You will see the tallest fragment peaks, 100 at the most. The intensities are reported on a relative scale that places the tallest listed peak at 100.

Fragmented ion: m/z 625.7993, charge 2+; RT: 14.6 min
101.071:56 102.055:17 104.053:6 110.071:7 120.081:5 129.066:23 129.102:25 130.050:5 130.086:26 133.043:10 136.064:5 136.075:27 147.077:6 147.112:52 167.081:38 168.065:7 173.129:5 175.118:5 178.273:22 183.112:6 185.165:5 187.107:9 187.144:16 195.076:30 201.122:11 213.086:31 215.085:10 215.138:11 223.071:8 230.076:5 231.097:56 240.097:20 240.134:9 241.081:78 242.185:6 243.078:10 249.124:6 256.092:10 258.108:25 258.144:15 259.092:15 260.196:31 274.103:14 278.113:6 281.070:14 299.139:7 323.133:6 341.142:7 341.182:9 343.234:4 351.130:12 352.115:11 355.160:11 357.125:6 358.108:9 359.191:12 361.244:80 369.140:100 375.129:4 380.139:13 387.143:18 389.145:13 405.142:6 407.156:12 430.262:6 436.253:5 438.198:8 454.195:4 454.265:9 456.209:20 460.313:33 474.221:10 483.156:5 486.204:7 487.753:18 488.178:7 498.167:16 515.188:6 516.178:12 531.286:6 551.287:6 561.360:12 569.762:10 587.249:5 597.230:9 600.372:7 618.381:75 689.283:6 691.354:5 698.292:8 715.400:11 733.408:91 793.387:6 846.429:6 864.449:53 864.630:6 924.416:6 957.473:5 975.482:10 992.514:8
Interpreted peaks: 147.11 y1, 260.20 y2, 361.24 y3, 460.31 y4, 561.36 y5, 618.38 y6, 733.41 y7, 864.45 y8, 992.51 y9, 259.09 b2, 129.10 y1-H2O, 130.09 y1-NH3, 242.19 y2-H2O, 343.23 y3-H2O, 600.37 y6-H2O, 715.40 y7-H2O, 975.48 y9-NH3, 487.75 y9-H2O^2+, 241.08 b2-H2O, 369.14 b3-H2O, 102.06 a1, 231.10 a2, 173.13 internal TV-CO, 183.11 internal TV-H2O, 187.14 internal TL-CO, 201.12 internal TV, 215.14 internal TL, 240.10 internal EQ-H2O, 240.13 internal GTV-H2O, 256.09 internal DGT-H2O, 258.11 internal EQ, 258.14 internal GTV, 274.10 internal DGT, 359.19 internal GTVT, 405.14 internal MDGT, 101.07 imm Q, 104.05 imm M
Candidates, best first:
  EEQMDGTVTLK [0.99]
Modifications: none | Monoisotopic mass: 1249.5860 Da | Mass error: -1.6 ppm | Share of listed intensity explained: 62% | Bond coverage: 9 of 10 | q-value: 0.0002 | From protein: DNA damage-binding protein 1 (DDB1, Q16531) | Residues: 288-298 | Species: Homo sapiens

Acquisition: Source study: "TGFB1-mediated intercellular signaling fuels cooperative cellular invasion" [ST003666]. The biological source of the sample is Homo sapiens. The study asks how leader and follower cell subpopulations, isolated from a collectively invading cancer cell population by image-guided selection (SaGA), communicate during cooperative invasion. Conditioned media from the two subpopulations were compared by label-free proteomics to define differences in their secreted proteins. Experimental condition: material: conditioned medium; strain: leader subpopulation. Cleaved with trypsin. Fragment spectra were generated by HCD and measured on Thermo Orbitrap Fusion Lumos Tribrid.